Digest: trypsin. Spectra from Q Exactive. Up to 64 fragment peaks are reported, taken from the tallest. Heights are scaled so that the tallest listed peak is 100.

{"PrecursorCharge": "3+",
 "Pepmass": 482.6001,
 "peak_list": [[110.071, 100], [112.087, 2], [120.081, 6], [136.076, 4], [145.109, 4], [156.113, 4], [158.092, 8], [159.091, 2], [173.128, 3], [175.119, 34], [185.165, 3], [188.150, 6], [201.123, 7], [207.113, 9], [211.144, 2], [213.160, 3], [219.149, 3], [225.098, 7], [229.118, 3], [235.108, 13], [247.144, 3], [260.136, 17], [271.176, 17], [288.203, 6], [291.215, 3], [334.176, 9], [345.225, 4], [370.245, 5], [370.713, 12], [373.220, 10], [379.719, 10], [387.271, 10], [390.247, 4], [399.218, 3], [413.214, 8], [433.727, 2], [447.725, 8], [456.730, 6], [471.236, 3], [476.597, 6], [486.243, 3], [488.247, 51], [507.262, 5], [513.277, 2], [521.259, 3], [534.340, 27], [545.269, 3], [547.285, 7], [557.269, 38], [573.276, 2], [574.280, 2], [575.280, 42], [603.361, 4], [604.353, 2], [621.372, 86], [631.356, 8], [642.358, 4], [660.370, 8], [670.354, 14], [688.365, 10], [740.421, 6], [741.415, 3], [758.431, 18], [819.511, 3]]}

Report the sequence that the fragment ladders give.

A neutral mass of 1444.778 Da follows from the precursor at m/z 482.6001 with charge 3+.

From the C-terminus, the y series, with water plus one proton (19.018) as its origin:
y1 175.119: +156.101 = R
y2 288.203: +113.084 = L/I
y3 387.271: +99.068 = V
y4 534.340: +147.069 = F
y5 621.372: +87.032 = S
y6 758.431: +137.059 = H
Delta (MH+ - last y): 687.35 = a stretch that the mass alone does not identify

b-ion ladder, read starting at the N-terminus, from a single proton (1.007):
b1 260.136: +259.129 = D with the terminal +144.10
b2 373.220: +113.084 = L/I
b3 488.247: +115.027 = D
b4 575.280: +87.033 = S
b5 688.365: +113.085 = L/I

Answer: the peptide is [iTRAQ4plex]-DLDSLHSFVLR, with calculated mass 1444.780 Da. The ladders do not distinguish L from I.

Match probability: 99%
What each peak is: 110.071 immonium H; 112.087 immonium R-NH3; 120.081 immonium F; 145.109 cleaved tag; 158.092 y1-NH3; 173.128 int(SL-CO); 175.119 y1; 185.165 int(VL-CO); 201.123 int(SL); 207.113 int(SF-CO); 213.160 int(VL); 219.149 int(FV-CO); 225.098 int(HS); 229.118 int(LD); 235.108 int(SF); 247.144 int(FV); 260.136 b1; 271.176 y2-NH3; 288.203 y2; 334.176 int(SFV); 345.225 a2; 370.245 y3-NH3; 370.713 y6-H2O^2; 373.220 b2; 379.719 y6^2; 387.271 y3; 413.214 b6^2; 447.725 b7-H2O^2; 456.730 b7^2; 471.236 int(HSFV); 476.597 parent-H2O^3; 488.247 b3; 521.259 b8-H2O^2; 534.340 y4; 547.285 a4; 557.269 b4-H2O; 575.280 b4; 603.361 y5-H2O; 621.372 y5; 660.370 a5; 670.354 b5-H2O; 688.365 b5; 740.421 y6-H2O; 758.431 y6